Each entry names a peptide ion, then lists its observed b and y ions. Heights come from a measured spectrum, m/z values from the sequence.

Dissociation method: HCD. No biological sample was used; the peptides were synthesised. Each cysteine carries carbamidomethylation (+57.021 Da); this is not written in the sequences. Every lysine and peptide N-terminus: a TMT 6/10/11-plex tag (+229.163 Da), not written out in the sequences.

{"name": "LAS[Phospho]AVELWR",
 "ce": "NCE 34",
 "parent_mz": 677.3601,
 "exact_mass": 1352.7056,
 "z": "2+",
 "Mz": [175.12, 343.25, 361.20, 414.29, 474.28, 603.32, 702.39, 751.40, 773.43, 880.44, 993.52],
 "rel_int": [999, 659, 190, 350, 639, 270, 110, 100, 400, 200, 110],
 "ann": ["y1", "b1", "y2", "b2", "y3", "y4", "y5", "b5", "y6", "b6", "b7"]}

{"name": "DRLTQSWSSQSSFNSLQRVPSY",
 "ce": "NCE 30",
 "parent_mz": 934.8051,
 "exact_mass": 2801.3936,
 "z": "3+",
 "Mz": [182.08, 251.15, 269.11, 345.20, 358.22, 366.17, 422.25, 465.23, 465.76, 501.30, 558.80, 602.32, 621.34, 645.84, 709.86, 715.43, 749.39, 753.38, 796.90, 843.49, 862.48, 870.43, 927.45, 930.52, 949.51, 970.97, 1027.51, 1063.55, 1091.54, 1116.60, 1169.59, 1203.63, 1210.62, 1219.12, 1229.61, 1290.66, 1297.65, 1384.69, 1418.72, 1512.74, 1599.78, 1686.81],
 "rel_int": [64, 97, 177, 177, 48, 999, 97, 97, 177, 48, 322, 370, 242, 258, 774, 32, 290, 516, 403, 129, 226, 177, 419, 97, 338, 242, 113, 322, 129, 64, 322, 81, 322, 370, 81, 64, 242, 338, 64, 64, 64, 64],
 "ann": ["y1", "b2(2+)", "y2", "b1", "b4(2+)", "y3", "b5(2+)", "y4", "b6(2+)", "b2", "b7(2+)", "b8(2+)", "y5", "b9(2+)", "b10(2+)", "b4", "y6", "b11(2+)", "b12(2+)", "b5", "y7", "b13(2+)", "b14(2+)", "b6", "y8", "b15(2+)", "b16(2+)", "y9", "b17(2+)", "b7", "b18(2+)", "b8", "y10", "b19(2+)", "y21(2+)", "b9", "y11", "y12", "b10", "y13", "y14", "y15"]}

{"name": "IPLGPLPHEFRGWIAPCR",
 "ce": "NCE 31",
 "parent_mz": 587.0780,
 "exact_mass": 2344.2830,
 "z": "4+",
 "Mz": [175.12, 343.25, 432.20, 476.90, 503.24, 509.25, 527.83, 553.39, 579.30, 581.80, 592.36, 598.31, 610.41, 616.32, 638.70, 646.32, 668.35, 714.85, 763.38, 819.92, 820.55, 859.42, 868.45, 896.96],
 "rel_int": [20, 170, 30, 70, 40, 340, 10, 60, 30, 70, 10, 40, 739, 10, 10, 130, 40, 160, 999, 70, 140, 10, 50, 70],
 "ann": ["y1", "b1", "y3", "y11(3+)", "y4", "y12(3+)", "b8(2+)", "b3", "y14(3+)", "y9(2+)", "b9(2+)", "y15(3+)", "b4", "y5", "b15(3+)", "y10(2+)", "y17(3+)", "y11(2+)", "y12(2+)", "y13(2+)", "b6", "y7", "y14(2+)", "y15(2+)"]}

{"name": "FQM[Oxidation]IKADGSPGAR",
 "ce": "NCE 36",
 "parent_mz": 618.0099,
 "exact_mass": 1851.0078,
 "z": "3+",
 "Mz": [175.12, 246.16, 377.24, 400.23, 487.26, 505.30, 544.28, 561.84, 600.85, 652.33, 654.87, 659.31, 674.37, 683.38, 726.90, 730.35, 738.40, 765.42, 803.94, 839.46, 1087.61],
 "rel_int": [400, 25, 225, 175, 50, 175, 999, 50, 125, 25, 150, 75, 25, 25, 100, 125, 75, 25, 50, 75, 100],
 "ann": ["y1", "y2", "b1", "y4", "y5", "b2", "y6", "b5(2+)", "y10(2+)", "b3", "b7(2+)", "y7", "y11(2+)", "b8(2+)", "b9(2+)", "y8", "y12(2+)", "b4", "b11(2+)", "b12(2+)", "y9"]}

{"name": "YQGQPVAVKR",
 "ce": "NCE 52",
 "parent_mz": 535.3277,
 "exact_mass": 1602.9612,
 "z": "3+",
 "Mz": [175.12, 266.69, 316.23, 351.74, 393.23, 449.81, 521.29, 532.38, 542.35, 578.31, 606.37, 631.45, 702.48, 706.37, 801.55, 803.42, 898.60, 902.49, 973.53, 1083.68],
 "rel_int": [999, 10, 40, 30, 879, 110, 609, 40, 20, 509, 20, 30, 60, 509, 20, 20, 190, 30, 20, 30],
 "ann": ["y1", "y2(2+)", "y3(2+)", "y4(2+)", "b1", "y6(2+)", "b2", "y2", "y8(2+)", "b3", "y9(2+)", "y3", "y4", "b4", "y5", "b5", "y6", "b6", "b7", "y8"]}

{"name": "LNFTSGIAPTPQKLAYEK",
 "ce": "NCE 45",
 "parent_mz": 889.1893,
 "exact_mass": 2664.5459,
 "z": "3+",
 "Mz": [343.25, 376.28, 457.30, 505.32, 604.37, 605.38, 668.38, 705.41, 717.94, 739.42, 792.45, 816.99, 849.47, 852.50, 962.55, 1031.60, 1033.59, 1209.76, 1231.69, 1434.87],
 "rel_int": [549, 440, 779, 210, 340, 100, 230, 270, 140, 280, 320, 20, 999, 260, 490, 30, 320, 50, 50, 70],
 "ann": ["b1", "y1", "b2", "y2", "b3", "y6(2+)", "y3", "b4", "y8(2+)", "y4", "b5", "y10(2+)", "b6", "y5", "b7", "y15(2+)", "b8", "y6", "b10", "y8"]}

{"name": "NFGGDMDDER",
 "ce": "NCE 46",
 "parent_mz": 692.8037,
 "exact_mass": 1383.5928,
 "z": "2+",
 "Mz": [175.12, 304.16, 344.21, 419.19, 491.28, 534.22, 548.30, 605.32, 665.26, 720.35, 837.30, 894.33, 966.42, 1081.45],
 "rel_int": [699, 999, 320, 140, 70, 20, 60, 70, 100, 260, 10, 20, 20, 10],
 "ann": ["y1", "y2", "b1", "y3", "b2", "y4", "b3", "b4", "y5", "b5", "y7", "y8", "b7", "b8"]}

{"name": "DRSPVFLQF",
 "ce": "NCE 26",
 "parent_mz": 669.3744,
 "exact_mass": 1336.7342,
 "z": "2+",
 "Mz": [166.09, 294.14, 345.20, 392.73, 407.23, 466.26, 501.30, 522.81, 554.30, 586.83, 588.33, 750.42, 784.45, 931.52, 993.55, 1044.60, 1172.66],
 "rel_int": [30, 80, 40, 20, 20, 90, 20, 230, 20, 999, 30, 30, 70, 110, 60, 230, 20],
 "ann": ["y1", "y2", "b1", "b5(2+)", "y3", "b6(2+)", "b2", "b7(2+)", "y4", "b8(2+)", "b3", "y6", "b5", "b6", "y8", "b7", "b8"]}

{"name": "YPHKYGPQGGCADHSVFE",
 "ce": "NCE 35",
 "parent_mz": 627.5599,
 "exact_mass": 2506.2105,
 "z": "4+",
 "Mz": [148.06, 295.13, 314.18, 328.87, 383.23, 393.23, 402.23, 434.59, 477.27, 490.29, 492.81, 496.28, 515.29, 568.63, 574.34, 592.31, 602.85, 618.29, 627.35, 630.65, 651.37, 652.27, 676.34, 705.35, 705.67, 715.40, 738.37, 743.91, 772.42, 852.44, 887.96, 945.47, 1021.40, 1078.43],
 "rel_int": [280, 380, 290, 350, 150, 440, 549, 60, 330, 120, 410, 170, 120, 100, 310, 50, 609, 40, 879, 999, 20, 30, 150, 160, 210, 100, 10, 40, 50, 30, 20, 190, 20, 50],
 "ann": ["y1", "y2", "b3(2+)", "b4(3+)", "b5(3+)", "b1", "b6(3+)", "b7(3+)", "b8(3+)", "b2", "b4(2+)", "b9(3+)", "b10(3+)", "b11(3+)", "b5(2+)", "b12(3+)", "b6(2+)", "y5", "b3", "b13(3+)", "b7(2+)", "y12(2+)", "b14(3+)", "b15(3+)", "y17(3+)", "b8(2+)", "b16(3+)", "b9(2+)", "b10(2+)", "b11(2+)", "b12(2+)", "b13(2+)", "y9", "y10"]}

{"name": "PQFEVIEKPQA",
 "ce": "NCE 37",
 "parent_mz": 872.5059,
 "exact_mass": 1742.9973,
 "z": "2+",
 "Mz": [315.17, 455.28, 602.35, 672.42, 715.43, 731.39, 763.95, 801.47, 827.98, 830.46, 914.55, 943.55, 1013.62, 1072.59, 1142.66, 1289.73],
 "rel_int": [280, 370, 190, 699, 999, 719, 70, 360, 280, 699, 240, 390, 150, 569, 100, 90],
 "ann": ["y3", "b2", "b3", "y4", "b8(2+)", "b4", "b9(2+)", "y5", "b10(2+)", "b5", "y6", "b6", "y7", "b7", "y8", "y9"]}